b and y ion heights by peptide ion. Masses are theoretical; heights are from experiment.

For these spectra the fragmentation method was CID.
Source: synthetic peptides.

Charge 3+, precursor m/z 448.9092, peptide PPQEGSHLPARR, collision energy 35
1022.549/1 (y9)
1014.500/1 (b10)
893.506/1 (y8)
846.410/5 (b8)
749.453/1 (y6)
733.326/15 (b7)
624.334/100 (y11^2)
612.394/2 (y5)
596.267/3 (b6)
585.804/5 (b11^2)
575.807/21 (y10^2)
511.778/18 (y9^2)
509.235/1 (b5)
507.754/1 (b10^2)
499.310/37 (y4)
472.235/1 (b9^2)
452.214/1 (b4)
423.709/11 (b8^2)
418.746/2 (y7^2)
402.257/2 (y3)
375.230/3 (y6^2)
367.167/19 (b7^2)
331.220/1 (y2)
323.171/1 (b3)
306.701/5 (y5^2)
250.159/18 (y4^2)
195.113/2 (b2)
175.119/7 (y1)
166.114/1 (y2^2)

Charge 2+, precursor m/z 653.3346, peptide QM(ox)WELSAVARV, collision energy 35
1177.603/1 (y10)
1032.482/48 (b9)
1030.568/13 (y9)
961.445/1 (b8)
862.376/2 (b7)
844.489/13 (y8)
791.339/1 (b6)
715.446/44 (y7)
704.307/2 (b5)
602.362/100 (y6)
591.223/10 (b4)
589.305/6 (y10^2)
515.330/48 (y5)
462.181/5 (b3)
444.293/61 (y4)
358.227/4 (y7^2)
345.224/94 (y3)
276.101/16 (b2)
274.187/29 (y2)
258.169/6 (y5^2)

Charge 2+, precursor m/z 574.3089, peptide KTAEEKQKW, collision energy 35
1019.516/8 (y8)
943.521/29 (b8)
918.468/3 (y7)
847.431/1 (y6)
815.426/25 (b7)
718.388/1 (y5)
687.367/35 (b6)
559.272/71 (b5)
510.261/13 (y8^2)
472.264/100 (b8^2)
461.251/42 (y3)
430.230/9 (b4)
408.217/13 (b7^2)
344.187/2 (b6^2)
333.192/15 (y2)
301.187/11 (b3)
295.176/1 (y4^2)
280.140/2 (b5^2)
230.150/9 (b2)
215.618/2 (b4^2)
205.097/17 (y1)

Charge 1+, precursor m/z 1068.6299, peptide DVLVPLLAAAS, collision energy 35
963.587/100 (b10)
953.603/1 (y10)
892.550/40 (b9)
854.535/1 (y9)
821.513/15 (b8)
750.476/7 (b7)
741.451/2 (y8)
642.382/19 (y7)
637.392/1 (b6)
545.329/1 (y6)
524.308/1 (b5)
432.245/1 (y5)
427.255/1 (b4)
328.187/1 (b3)
319.161/1 (y4)

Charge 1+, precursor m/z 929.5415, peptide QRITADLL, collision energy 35
801.483/1 (y7)
798.447/9 (b7)
685.363/100 (b6)
645.382/1 (y6)
570.336/3 (b5)
532.298/1 (y5)
499.299/1 (b4)
431.250/1 (y4)
398.251/1 (b3)
360.213/1 (y3)
285.167/1 (b2)

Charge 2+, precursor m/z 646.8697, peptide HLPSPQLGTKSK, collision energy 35
1155.673/1 (y11)
1146.627/1 (b11)
1059.595/2 (b10)
1042.589/100 (y10)
945.536/1 (y9)
931.500/1 (b9)
858.504/2 (y8)
830.452/1 (b8)
773.430/1 (b7)
761.452/1 (y7)
660.346/1 (b6)
633.393/2 (y6)
578.340/12 (y11^2)
573.817/1 (b11^2)
532.288/18 (b5)
521.798/4 (y10^2)
520.309/1 (y5)
473.272/1 (y9^2)
466.253/1 (b9^2)
463.287/1 (y4)
435.235/1 (b4)
387.219/1 (b7^2)
381.229/1 (y7^2)
362.240/1 (y3)
348.203/1 (b3)
251.150/36 (b2)
234.145/2 (y2)

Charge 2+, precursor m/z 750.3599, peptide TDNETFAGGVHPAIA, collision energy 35
1410.665/1 (b14)
1398.665/1 (y14)
1297.581/3 (b13)
1283.638/2 (y13)
1226.544/1 (b12)
1169.595/5 (y12)
1129.491/13 (b11)
1040.552/27 (y11)
992.432/17 (b10)
939.505/34 (y10)
893.364/3 (b9)
836.342/5 (b8)
792.436/44 (y9)
779.321/12 (b7)
721.399/52 (y8)
708.284/14 (b6)
705.836/100 (b14^2)
699.836/3 (y14^2)
664.378/19 (y7)
649.294/8 (b13^2)
642.323/10 (y13^2)
607.356/5 (y6)
585.301/2 (y12^2)
565.249/1 (b11^2)
561.215/8 (b5)
508.288/19 (y5)
470.256/1 (y10^2)
460.167/8 (b4)
371.229/7 (y4)
361.203/1 (y8^2)
331.125/2 (b3)
274.176/1 (y3)
217.082/1 (b2)
203.139/1 (y2)

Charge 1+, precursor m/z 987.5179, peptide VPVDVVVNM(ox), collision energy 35
888.450/5 (y8)
822.472/35 (b8)
791.397/1 (y7)
708.429/45 (b7)
692.328/4 (y6)
609.361/100 (b6)
577.301/3 (y5)
510.292/51 (b5)
478.233/6 (y4)
411.224/26 (b4)
379.165/3 (y3)
296.197/1 (b3)
280.096/1 (y2)

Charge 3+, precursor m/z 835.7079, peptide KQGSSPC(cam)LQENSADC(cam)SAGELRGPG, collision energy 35
1760.787/1 (y17)
1749.717/1 (b16)
1662.685/1 (b15)
1647.703/1 (y16)
1519.644/4 (y15)
1502.654/5 (b14)
1390.602/3 (y14)
1387.627/3 (b13)
1316.590/3 (b12)
1276.559/5 (y13)
1229.558/4 (b11)
1215.542/1 (b23^2)
1189.527/10 (y12)
1167.016/29 (b22^2)
1138.505/100 (b21^2)
1124.981/8 (y22^2)
1118.490/24 (y11)
1115.515/8 (b10)
1060.455/19 (b20^2)
1052.955/9 (y20^2)
1009.439/25 (y19^2)
1003.913/35 (b19^2)
1003.463/35 (y10)
986.472/14 (b9)
939.391/8 (b18^2)
910.881/18 (b17^2)
880.897/3 (y17^2)
875.362/8 (b16^2)
858.414/14 (b8)
843.432/19 (y9)
824.355/7 (y16^2)
760.326/65 (y15^2)
756.400/26 (y8)
751.831/22 (b14^2)
745.330/7 (b7)
695.804/5 (y14^2)
694.317/6 (b13^2)
685.363/65 (y7)
658.799/11 (b12^2)
638.783/3 (y13^2)
628.341/16 (y6)
615.283/8 (b11^2)
595.267/4 (y12^2)
585.299/3 (b6)
558.261/26 (b10^2)
502.235/8 (y10^2)
499.299/37 (y5)
493.740/4 (b9^2)
488.246/12 (b5)
422.220/4 (y9^2)
401.214/3 (b4)
386.215/16 (y4)
373.169/3 (b7^2)
343.185/3 (y7^2)
314.182/1 (b3)
293.153/1 (b6^2)
257.161/1 (b2)
250.153/1 (y5^2)

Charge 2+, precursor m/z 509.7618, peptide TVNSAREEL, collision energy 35
917.469/1 (y8)
887.422/9 (b8)
818.400/100 (y7)
758.379/4 (b7)
704.357/15 (y6)
629.337/3 (b6)
617.325/9 (y5)
546.288/8 (y4)
473.235/2 (b5)
459.238/2 (y8^2)
444.215/30 (b8^2)
409.704/19 (y7^2)
402.198/3 (b4)
390.187/1 (y3)
379.693/1 (b7^2)
352.682/1 (y6^2)
315.172/5 (b6^2)
315.166/5 (b3)
309.166/1 (y5^2)
261.145/1 (y2)
201.123/28 (b2)

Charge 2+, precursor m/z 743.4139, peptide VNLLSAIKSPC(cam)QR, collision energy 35
1311.709/1 (b12)
1272.709/2 (y11)
1183.650/1 (b11)
1159.625/5 (y10)
1046.541/40 (y9)
1023.620/2 (b10)
959.509/20 (y8)
926.567/16 (b9)
888.472/30 (y7)
839.535/3 (b8)
775.388/57 (y6)
711.440/85 (b7)
693.880/13 (y12^2)
656.358/3 (b12^2)
647.293/100 (y5)
636.858/10 (y11^2)
598.356/19 (b6)
592.329/1 (b11^2)
580.316/24 (y10^2)
560.261/39 (y4)
527.319/3 (b5)
523.774/7 (y9^2)
512.313/1 (b10^2)
480.258/2 (y8^2)
463.208/2 (y3)
444.740/1 (y7^2)
440.287/5 (b4)
420.271/1 (b8^2)
388.198/1 (y6^2)
327.203/12 (b3)
303.178/1 (y2)
214.119/4 (b2)

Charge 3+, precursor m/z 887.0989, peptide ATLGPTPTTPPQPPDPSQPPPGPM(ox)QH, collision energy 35
1783.886/8 (b18)
1655.828/1 (b17)
1568.796/1 (b16)
1497.679/1 (y14)
1471.743/5 (b15)
1400.626/1 (y13)
1303.574/1 (y12)
1294.626/1 (y25^2)
1259.663/1 (b13)
1188.547/5 (y11)
1187.560/3 (y23^2)
1162.610/41 (b12)
1159.050/2 (y22^2)
1110.523/3 (y21^2)
1091.494/1 (y10)
1059.999/21 (y20^2)
1034.552/1 (b11)
1004.462/1 (y9)
960.949/6 (y18^2)
937.499/1 (b10)
910.425/78 (y17^2)
876.403/30 (y8)
861.899/3 (y16^2)
840.446/30 (b9)
813.372/4 (y15^2)
779.350/5 (y7)
749.343/100 (y14^2)
739.398/4 (b8)
700.817/1 (y13^2)
682.298/3 (y6)
652.290/1 (y12^2)
638.351/1 (b7)
594.777/8 (y11^2)
585.245/2 (y5)
546.251/1 (y10^2)
541.298/5 (b6)
528.224/2 (y4)
502.735/1 (y9^2)
440.250/3 (b5)
438.705/27 (y8^2)
431.171/1 (y3)
390.179/2 (y7^2)
343.198/1 (b4)
341.652/2 (y6^2)
286.176/1 (b3)

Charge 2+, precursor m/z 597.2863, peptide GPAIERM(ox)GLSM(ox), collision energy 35
1039.491/11 (y9)
1028.519/43 (b10)
968.454/27 (y8)
941.487/100 (b9)
855.370/79 (y7)
828.403/10 (b8)
771.382/15 (b7)
726.327/43 (y6)
624.346/19 (b6)
570.226/15 (y5)
568.776/13 (y10^2)
520.249/5 (y9^2)
514.763/19 (b10^2)
484.731/12 (y8^2)
471.247/7 (b9^2)
468.245/11 (b5)
428.189/1 (y7^2)
423.191/10 (y4)
414.705/1 (b8^2)
386.195/1 (b7^2)
366.169/5 (y3)
339.203/14 (b4)
253.085/46 (y2)
226.119/18 (b3)

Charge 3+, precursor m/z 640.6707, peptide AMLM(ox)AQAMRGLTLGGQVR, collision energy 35
1291.632/1 (b12)
1258.705/1 (y12)
1190.584/2 (b11)
1187.668/2 (y11)
1077.500/4 (b10)
1056.627/1 (y10)
1020.479/2 (b9)
900.526/3 (y9)
873.447/16 (b17^2)
864.378/5 (b8)
859.464/18 (y16^2)
843.505/5 (y8)
823.912/9 (b16^2)
802.922/19 (y15^2)
759.883/6 (b15^2)
733.337/9 (b7)
731.372/53 (b14^2)
730.421/34 (y7)
729.404/7 (y14^2)
702.862/26 (b13^2)
693.885/52 (y13^2)
662.300/7 (b6)
646.320/12 (b12^2)
629.856/20 (y12^2)
629.373/100 (y6)
595.796/41 (b11^2)
594.338/10 (y11^2)
539.254/17 (b10^2)
534.241/5 (b5)
528.817/7 (y10^2)
516.289/97 (y5)
510.743/13 (b9^2)
463.204/3 (b4)
459.267/30 (y4)
422.256/2 (y8^2)
402.246/3 (y3)
365.714/5 (y7^2)
316.169/7 (b3)
315.190/3 (y6^2)
274.187/3 (y2)
230.137/1 (y4^2)
203.085/3 (b2)